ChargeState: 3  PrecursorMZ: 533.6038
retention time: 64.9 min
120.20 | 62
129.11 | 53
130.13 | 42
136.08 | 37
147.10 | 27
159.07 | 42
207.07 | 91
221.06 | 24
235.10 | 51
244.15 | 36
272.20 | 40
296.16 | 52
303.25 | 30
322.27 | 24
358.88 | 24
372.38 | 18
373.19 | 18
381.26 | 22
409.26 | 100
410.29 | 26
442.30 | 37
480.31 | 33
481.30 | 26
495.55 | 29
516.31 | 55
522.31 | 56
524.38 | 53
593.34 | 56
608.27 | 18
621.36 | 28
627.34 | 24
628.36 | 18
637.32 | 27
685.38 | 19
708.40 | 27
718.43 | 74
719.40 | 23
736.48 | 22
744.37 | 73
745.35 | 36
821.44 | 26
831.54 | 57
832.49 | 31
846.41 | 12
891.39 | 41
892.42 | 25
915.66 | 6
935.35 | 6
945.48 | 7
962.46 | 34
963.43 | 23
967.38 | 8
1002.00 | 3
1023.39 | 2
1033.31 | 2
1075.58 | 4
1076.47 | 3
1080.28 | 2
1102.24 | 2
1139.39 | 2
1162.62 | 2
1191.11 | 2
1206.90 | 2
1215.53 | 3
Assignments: y5 = 524.38 | y6 = 637.32 | y7 = 708.40 | b3 = 372.38 | b6 = 744.37 | b7 = 891.39 | b8 = 962.46 | b9 = 1075.58 | b10 = 1162.62 | b13^3 = 495.55 | b8-17 = 945.48 | b11-18 = 1215.53 | b11-18^2 = 608.27 | immonium F = 120.20 | immonium W = 159.07 | b6+i = 745.35 | b7+i = 892.42 | b8+i = 963.43 | b9+i = 1076.47
Proposed peptide: KNEEGWFALSAHIP
Conf.: firm, 99%
Next best: none
Formula: C74H107N19O21; Calculated mass: 1597.7889 Da; Precursor mass error: +0.4 ppm; Matched intensity: 28%; Bond coverage: 7 of 13; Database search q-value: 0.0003; Source protein: Spindle and centriole-associated protein 1 (Spice1, Q8C804); Taxon: Mus musculus; Observed mass: 1597.790 Da; Residues whose order the peaks leave open: K1-E3, E4-W6, A11-I13

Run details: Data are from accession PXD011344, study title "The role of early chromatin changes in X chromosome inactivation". In terms of species, the sample is from Mus musculus. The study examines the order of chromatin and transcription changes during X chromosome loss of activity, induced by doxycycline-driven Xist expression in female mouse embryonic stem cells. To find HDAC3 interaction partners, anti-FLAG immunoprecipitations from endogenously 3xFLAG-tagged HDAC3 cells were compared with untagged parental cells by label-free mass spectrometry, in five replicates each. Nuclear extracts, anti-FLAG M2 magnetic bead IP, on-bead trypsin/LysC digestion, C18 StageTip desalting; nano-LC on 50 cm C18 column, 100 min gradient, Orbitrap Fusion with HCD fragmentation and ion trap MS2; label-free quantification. Cleavage enzyme: trypsin. The fragmentation method was HCD, and the measurements were made on Orbitrap Fusion. Fragment masses are of low resolution, good to about 0.5 m/z.